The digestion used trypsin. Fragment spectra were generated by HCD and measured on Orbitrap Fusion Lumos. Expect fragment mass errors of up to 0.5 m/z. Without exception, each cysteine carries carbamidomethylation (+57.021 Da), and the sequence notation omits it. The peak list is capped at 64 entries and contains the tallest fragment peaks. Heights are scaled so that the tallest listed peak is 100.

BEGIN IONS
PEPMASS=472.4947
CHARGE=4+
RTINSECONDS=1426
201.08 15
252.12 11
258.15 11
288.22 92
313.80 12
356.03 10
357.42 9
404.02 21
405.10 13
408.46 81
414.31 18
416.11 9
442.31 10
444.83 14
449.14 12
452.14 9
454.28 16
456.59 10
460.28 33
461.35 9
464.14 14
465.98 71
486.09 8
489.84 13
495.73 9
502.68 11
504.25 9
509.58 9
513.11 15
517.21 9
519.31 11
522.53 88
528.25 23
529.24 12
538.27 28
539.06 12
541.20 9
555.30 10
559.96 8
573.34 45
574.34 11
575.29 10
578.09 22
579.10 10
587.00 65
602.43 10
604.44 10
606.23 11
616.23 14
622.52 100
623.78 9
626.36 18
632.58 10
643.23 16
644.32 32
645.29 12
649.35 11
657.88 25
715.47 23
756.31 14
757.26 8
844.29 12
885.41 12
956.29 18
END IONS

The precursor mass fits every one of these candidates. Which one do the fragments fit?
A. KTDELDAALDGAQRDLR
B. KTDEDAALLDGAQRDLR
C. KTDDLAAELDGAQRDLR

C = KTDDLAAELDGAQRDLR. Matched ions (b and y): 7 for A, 8 for B and 13 for C.

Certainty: firm
Annotated peaks: [(622.52, "y11(2+)"), (288.22, "y2"), (522.53, "y9(2+)"), (408.46, "y7(2+)"), (465.98, "y8(2+)"), (587.00, "y10(2+)"), (573.34, "b5"), (460.28, "b4"), (644.32, "b6"), (657.88, "y12(2+)"), (715.47, "b7"), (626.36, "b6-H2O"), (645.29, "b6 13C"), (574.34, "b5 13C"), (555.30, "b5-H2O"), (461.35, "b4 13C")]